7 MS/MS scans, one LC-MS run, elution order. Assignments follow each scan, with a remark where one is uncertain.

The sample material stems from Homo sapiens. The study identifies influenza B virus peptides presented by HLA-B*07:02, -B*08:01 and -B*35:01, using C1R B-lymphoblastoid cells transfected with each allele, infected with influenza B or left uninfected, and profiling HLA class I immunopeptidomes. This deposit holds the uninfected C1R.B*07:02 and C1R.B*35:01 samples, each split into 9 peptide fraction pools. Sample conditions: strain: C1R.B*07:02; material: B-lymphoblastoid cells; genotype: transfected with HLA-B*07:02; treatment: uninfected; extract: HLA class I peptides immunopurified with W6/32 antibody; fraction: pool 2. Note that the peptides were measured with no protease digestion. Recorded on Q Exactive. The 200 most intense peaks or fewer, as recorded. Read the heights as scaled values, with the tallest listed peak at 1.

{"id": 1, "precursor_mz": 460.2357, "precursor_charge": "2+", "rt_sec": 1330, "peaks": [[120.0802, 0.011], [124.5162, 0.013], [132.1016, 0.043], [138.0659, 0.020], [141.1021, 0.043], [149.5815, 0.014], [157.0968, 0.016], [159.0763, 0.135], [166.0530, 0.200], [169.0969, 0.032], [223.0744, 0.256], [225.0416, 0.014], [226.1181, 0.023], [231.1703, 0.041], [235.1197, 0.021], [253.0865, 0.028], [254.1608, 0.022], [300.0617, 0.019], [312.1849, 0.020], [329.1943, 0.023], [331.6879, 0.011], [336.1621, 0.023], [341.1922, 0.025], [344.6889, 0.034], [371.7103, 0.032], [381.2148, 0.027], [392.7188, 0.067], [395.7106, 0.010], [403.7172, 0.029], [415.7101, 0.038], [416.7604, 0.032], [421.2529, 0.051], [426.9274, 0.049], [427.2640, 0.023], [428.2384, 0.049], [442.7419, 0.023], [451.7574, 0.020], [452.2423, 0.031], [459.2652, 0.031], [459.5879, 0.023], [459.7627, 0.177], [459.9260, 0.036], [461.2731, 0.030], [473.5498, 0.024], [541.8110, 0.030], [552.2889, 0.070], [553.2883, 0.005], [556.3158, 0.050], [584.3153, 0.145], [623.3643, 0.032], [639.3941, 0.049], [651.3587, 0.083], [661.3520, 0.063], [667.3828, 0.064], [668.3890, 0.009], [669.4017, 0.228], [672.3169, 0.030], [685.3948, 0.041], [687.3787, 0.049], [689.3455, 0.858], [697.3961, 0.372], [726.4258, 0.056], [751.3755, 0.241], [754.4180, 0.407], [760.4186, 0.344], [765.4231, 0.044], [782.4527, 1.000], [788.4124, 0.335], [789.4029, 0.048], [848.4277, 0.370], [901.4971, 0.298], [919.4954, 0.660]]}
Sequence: APGTRTLGM(+15.99)
Estimated probability: 90%
PTMs: oxidation on M9
Protein: Metaxin-1 (MTX1, Q13505)
Ion assignments: b8+ 754.4180; b7+ 697.3961; y8+ 848.4277; y2+ 223.0744; y7+ 751.3755; a7+ 669.4017; y1+ 166.0530; b6+ 584.3153; y2-CH4SO+ 159.0763; a8+ 726.4258; a6+ 556.3158; p-CH4SO++ 428.2384; y7-CH4SO+ 687.3787; a2+ 141.1021; y8-H2O++ 415.7101; b2+ 169.0969; b3+ 226.1181; y3+ 336.1621

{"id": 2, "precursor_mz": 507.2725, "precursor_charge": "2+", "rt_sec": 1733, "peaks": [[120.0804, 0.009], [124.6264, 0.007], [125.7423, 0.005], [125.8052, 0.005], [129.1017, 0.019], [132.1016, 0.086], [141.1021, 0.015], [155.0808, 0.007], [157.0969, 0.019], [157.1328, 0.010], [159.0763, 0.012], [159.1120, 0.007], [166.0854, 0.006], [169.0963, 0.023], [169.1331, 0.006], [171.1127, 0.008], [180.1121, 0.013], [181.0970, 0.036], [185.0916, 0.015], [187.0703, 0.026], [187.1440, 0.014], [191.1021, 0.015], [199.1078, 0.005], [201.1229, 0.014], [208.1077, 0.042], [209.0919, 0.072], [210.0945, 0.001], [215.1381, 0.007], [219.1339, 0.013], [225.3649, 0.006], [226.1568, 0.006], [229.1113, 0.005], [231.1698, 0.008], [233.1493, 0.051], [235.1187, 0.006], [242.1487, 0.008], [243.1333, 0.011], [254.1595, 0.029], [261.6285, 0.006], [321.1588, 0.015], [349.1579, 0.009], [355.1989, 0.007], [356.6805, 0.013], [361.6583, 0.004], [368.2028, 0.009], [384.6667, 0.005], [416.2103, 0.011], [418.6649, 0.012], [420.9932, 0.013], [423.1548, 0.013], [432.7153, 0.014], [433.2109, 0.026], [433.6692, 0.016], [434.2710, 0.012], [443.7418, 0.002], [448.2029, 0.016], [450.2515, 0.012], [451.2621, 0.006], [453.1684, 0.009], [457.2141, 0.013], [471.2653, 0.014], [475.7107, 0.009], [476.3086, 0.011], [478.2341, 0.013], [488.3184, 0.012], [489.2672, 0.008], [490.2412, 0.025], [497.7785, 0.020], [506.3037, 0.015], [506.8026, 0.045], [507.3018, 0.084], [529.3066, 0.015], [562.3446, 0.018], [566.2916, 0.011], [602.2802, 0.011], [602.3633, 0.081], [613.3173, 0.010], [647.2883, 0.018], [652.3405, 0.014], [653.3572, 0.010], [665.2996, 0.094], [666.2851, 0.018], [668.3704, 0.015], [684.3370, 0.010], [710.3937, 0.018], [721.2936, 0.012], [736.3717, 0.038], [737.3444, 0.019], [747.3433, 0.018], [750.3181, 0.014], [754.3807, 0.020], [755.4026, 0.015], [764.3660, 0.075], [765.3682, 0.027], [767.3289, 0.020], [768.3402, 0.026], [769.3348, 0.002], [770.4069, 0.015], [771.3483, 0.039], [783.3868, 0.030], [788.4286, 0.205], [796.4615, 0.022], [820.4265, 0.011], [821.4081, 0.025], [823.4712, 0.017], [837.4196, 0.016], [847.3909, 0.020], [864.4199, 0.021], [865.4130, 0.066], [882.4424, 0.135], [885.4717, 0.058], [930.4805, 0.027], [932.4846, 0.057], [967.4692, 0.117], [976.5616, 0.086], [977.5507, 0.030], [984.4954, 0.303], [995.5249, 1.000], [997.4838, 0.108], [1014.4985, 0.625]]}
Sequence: QPGENRVTL
Estimated probability: 95%
PTMs: none
Protein: Vacuolar protein sorting-associated protein 33A (VPS33A, Q96AX1)
Ion assignments: y7+ 788.4286; b8+ 882.4424; b6-NH3+ 665.2996; y1+ 132.1016; y5+ 602.3633; b7-NH3+ 764.3660; b2-NH3+ 209.0919; b8-NH3+ 865.4130; y8+ 885.4717; y2+ 233.1493; b2-H2O+ 208.1077; b7-NH3+ M+1 765.3682; b8-NH3++ 433.2109; b8-H2O++ 432.7153; int(NRVT) 471.2653; int(GENR) 457.2141; y4+ 488.3184; y2-H2O+ 215.1381; b2-NH3+ M+1 210.0945

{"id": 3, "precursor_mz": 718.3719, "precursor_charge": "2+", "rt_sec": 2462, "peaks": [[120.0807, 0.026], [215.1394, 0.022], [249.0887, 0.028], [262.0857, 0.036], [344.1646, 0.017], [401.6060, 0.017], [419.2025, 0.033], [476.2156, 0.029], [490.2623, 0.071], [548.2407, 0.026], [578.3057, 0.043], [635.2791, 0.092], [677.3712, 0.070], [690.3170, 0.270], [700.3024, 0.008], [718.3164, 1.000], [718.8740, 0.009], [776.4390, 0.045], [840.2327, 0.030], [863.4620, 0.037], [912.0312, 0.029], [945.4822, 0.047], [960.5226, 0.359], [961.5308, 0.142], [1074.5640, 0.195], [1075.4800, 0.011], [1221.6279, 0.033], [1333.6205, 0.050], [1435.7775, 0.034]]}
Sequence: ITM(+15.99)NPSVVQRAFG
Estimated probability: 99%
PTMs: oxidation on M3
Protein: CMP-N-acetylneuraminate-poly-alpha-2,8-sialyltransferase (ST8SIA4, Q92187)
Ion assignments: y9+ 960.5226; y10+ 1074.5640; y9+ M+1 961.5308; y6+ 677.3712; y7+ 776.4390; y5+ 578.3057; y8+ 863.4620; int(M(+15.99)N) 262.0857; b4+ 476.2156; int(TM(+15.99)) 249.0887; imm. F 120.0807; b2+ 215.1394; b3-H2O+ 344.1646

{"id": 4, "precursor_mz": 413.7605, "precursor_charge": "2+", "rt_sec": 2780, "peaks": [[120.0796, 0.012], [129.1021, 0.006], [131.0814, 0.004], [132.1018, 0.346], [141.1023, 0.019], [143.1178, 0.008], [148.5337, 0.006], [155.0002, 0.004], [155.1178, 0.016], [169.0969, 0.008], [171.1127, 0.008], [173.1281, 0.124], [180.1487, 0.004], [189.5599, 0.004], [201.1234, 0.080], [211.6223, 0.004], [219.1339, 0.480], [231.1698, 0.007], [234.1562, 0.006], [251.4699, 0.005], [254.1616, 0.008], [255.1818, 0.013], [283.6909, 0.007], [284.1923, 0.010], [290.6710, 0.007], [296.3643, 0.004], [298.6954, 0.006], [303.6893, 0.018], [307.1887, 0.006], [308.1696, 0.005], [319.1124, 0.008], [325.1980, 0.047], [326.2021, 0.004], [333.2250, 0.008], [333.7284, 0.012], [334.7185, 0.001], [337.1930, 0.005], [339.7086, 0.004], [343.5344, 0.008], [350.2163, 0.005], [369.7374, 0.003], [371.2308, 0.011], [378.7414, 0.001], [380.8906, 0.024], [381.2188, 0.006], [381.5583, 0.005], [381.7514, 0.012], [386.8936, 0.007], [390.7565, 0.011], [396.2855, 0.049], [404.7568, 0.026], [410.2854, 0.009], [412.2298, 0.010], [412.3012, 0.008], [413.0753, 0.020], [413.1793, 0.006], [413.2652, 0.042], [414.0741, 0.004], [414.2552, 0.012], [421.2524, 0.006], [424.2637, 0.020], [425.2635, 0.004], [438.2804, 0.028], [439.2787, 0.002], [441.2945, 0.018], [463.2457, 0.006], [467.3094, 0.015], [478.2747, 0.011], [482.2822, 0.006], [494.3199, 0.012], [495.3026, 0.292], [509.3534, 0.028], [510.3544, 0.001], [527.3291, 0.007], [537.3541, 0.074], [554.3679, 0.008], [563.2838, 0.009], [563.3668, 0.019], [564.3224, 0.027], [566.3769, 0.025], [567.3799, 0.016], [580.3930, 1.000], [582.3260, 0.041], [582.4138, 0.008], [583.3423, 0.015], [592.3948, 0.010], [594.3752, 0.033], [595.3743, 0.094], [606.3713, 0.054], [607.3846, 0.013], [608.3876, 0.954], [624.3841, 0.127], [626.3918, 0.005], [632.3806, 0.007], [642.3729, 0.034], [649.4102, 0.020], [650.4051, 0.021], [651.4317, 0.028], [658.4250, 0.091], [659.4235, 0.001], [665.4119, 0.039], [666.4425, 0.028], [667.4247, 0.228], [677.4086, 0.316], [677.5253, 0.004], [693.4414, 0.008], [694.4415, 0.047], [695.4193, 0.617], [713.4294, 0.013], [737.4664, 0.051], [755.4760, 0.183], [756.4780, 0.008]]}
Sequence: APRLGISL
Estimated probability: 98%
PTMs: none
Protein: Cytoplasmic tRNA 2-thiolation protein 1 (CTU1, Q7Z7A3)
Ion assignments: a6+ 580.3930; b6+ 608.3876; b7+ 695.4193; y2+ 219.1339; y1+ 132.1018; b7-H2O+ 677.4086; b5+ 495.3026; a7+ 667.4247; y7+ 755.4760; int(PRLGIS) 624.3841; y6+ 658.4250; y2-H2O+ 201.1234; int(PRLGI) 537.3541; y7-H2O+ 737.4664; b3+ 325.1980; b4+ 438.2804; p-H2O++ 404.7568; int(PRLG) 424.2637; a2+ 141.1023; a5+ 467.3094; y4-H2O+ 371.2308; b5-NH3+ 478.2747; a4+ 410.2854; int(PR) 254.1616; b2+ 169.0969; int(LG-CO) 143.1178; y7+ M+1 756.4780; int(LG) 171.1127; b3-H2O+ 307.1887; b4-NH3+ 421.2524; b3-NH3+ 308.1696; b3+ M+1 326.2021; int(PRLG) M+1 425.2635; y6+ M+1 659.4235

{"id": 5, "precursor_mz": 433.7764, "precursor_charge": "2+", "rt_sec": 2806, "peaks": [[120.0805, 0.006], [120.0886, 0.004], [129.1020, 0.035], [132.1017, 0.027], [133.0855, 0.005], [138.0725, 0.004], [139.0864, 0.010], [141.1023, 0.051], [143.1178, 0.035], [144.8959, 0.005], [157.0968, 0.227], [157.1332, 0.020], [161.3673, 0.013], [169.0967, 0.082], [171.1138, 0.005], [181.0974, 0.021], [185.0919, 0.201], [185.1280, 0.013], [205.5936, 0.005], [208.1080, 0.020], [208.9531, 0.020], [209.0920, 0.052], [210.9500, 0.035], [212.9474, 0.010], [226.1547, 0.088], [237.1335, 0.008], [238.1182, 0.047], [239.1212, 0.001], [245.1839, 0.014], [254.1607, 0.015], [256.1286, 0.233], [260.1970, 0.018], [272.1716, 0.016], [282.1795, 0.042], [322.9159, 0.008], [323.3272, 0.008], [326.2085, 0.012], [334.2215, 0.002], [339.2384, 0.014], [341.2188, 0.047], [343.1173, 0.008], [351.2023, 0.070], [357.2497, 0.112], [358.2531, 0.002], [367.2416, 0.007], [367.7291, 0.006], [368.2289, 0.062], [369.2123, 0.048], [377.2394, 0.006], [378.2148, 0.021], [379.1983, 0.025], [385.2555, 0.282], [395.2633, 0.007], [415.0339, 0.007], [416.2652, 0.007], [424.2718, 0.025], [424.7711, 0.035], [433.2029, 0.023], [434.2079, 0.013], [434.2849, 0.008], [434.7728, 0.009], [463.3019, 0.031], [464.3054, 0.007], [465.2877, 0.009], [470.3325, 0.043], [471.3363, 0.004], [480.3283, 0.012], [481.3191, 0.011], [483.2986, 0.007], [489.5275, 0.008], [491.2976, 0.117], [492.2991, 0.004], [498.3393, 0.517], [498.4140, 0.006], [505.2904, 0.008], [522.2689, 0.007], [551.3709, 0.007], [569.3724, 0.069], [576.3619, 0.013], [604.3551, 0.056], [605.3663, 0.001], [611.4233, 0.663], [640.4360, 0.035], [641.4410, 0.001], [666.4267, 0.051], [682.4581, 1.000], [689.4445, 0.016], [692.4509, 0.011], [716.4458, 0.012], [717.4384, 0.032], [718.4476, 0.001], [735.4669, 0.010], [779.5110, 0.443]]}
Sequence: SPAILPRL
Estimated probability: 95%
PTMs: none
Protein: UL16-binding protein 3 (ULBP3, Q9BZM4)
Ion assignments: y6+ 682.4581; y5+ 611.4233; y4+ 498.3393; y7+ 779.5110; y3+ 385.2555; b3+ 256.1286; a2+ 157.0968; b2+ 185.0919; int(PA) 169.0967; b4-H2O+ 351.2023; b7++ 368.2289; int(PA-CO) 141.1023; b4+ 369.2123; b3-H2O+ 238.1182; a4+ 341.2188; int(PAI) 282.1795; p-H2O++ 424.7711; b7-H2O+ 717.4384; y1+ 132.1017; int(AI-CO) 157.1332; int(PR) 254.1607; int(AI) 185.1280; y4-H2O+ 480.3283; int(PAIL) 395.2633; y3-H2O+ 367.2416; b3-H2O+ M+1 239.1212; b7-H2O+ M+1 718.4476

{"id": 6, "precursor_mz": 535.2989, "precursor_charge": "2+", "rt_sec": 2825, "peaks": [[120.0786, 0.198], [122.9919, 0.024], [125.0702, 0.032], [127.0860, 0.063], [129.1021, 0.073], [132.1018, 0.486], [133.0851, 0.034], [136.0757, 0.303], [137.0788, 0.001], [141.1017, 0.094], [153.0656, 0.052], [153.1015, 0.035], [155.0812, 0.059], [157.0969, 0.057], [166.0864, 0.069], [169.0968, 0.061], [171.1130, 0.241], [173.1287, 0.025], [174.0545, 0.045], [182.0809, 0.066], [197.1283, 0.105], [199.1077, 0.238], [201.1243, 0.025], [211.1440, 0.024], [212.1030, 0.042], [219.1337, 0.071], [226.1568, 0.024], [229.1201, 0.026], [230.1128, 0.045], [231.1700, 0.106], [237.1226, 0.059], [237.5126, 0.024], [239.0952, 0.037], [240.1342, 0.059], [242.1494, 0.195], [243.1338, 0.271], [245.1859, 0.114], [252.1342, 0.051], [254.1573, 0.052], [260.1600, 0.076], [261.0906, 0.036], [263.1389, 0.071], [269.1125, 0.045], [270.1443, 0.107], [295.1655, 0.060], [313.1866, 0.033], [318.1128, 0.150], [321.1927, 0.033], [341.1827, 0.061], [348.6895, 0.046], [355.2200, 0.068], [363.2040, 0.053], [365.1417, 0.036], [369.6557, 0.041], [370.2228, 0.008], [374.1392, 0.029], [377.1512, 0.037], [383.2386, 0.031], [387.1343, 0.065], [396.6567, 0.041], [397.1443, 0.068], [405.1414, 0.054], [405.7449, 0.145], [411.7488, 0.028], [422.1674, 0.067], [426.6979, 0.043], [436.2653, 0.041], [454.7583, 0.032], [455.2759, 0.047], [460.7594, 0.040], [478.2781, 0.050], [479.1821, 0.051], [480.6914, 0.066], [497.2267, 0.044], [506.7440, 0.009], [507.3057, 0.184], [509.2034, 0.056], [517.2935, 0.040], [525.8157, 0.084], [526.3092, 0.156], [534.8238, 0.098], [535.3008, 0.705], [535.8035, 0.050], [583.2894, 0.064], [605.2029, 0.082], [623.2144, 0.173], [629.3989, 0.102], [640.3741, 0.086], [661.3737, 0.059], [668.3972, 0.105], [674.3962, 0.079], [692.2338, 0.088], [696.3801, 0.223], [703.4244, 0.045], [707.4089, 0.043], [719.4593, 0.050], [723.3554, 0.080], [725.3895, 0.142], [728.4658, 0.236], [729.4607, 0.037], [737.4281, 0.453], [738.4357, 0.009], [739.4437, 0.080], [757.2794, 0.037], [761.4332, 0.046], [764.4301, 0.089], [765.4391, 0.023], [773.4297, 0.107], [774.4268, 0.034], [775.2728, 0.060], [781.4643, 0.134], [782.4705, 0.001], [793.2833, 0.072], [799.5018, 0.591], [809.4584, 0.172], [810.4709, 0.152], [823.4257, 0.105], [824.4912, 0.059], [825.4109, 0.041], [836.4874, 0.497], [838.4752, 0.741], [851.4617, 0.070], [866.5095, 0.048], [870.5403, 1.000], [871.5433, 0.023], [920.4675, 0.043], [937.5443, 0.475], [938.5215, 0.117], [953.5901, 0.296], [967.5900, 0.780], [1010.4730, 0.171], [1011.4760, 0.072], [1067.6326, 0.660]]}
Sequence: not identified
Several fragments fit a peptide of similar m/z: TPAAVRELVL, charge 2, m/z 534.82; its peaks: y1+ 132.1018; b2+ 199.1077; y2+ 231.1700; b3+ 270.1443; b4+ 341.1827; y5+ 629.3989; b7+ 725.3895; y6+ 728.4658; y7+ 799.5018; b8+ 838.4752; y8+ 870.5403; b9+ 937.5443; y9+ 967.5900

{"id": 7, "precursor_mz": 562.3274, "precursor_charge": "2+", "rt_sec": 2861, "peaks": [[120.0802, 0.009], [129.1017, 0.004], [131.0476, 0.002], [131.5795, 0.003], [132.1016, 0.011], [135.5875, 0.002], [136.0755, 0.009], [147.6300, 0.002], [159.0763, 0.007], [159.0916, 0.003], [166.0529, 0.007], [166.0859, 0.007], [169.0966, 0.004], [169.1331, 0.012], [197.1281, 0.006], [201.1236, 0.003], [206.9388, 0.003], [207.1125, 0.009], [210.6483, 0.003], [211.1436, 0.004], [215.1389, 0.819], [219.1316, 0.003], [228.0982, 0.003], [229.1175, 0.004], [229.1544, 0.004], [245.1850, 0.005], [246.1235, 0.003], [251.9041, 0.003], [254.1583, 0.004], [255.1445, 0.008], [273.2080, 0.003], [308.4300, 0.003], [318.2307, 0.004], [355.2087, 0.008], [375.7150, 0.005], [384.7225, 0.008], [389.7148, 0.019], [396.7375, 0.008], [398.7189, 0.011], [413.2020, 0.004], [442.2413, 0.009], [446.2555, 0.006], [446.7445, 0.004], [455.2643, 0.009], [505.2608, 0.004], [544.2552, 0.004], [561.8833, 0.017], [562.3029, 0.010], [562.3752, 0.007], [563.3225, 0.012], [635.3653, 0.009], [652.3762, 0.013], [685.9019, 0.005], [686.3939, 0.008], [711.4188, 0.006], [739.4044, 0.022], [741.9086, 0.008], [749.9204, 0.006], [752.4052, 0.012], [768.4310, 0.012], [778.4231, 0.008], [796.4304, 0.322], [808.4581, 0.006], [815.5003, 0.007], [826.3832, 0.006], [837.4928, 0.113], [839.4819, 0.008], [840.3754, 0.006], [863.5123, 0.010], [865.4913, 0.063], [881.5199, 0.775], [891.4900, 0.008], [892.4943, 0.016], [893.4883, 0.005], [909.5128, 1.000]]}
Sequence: no reliable match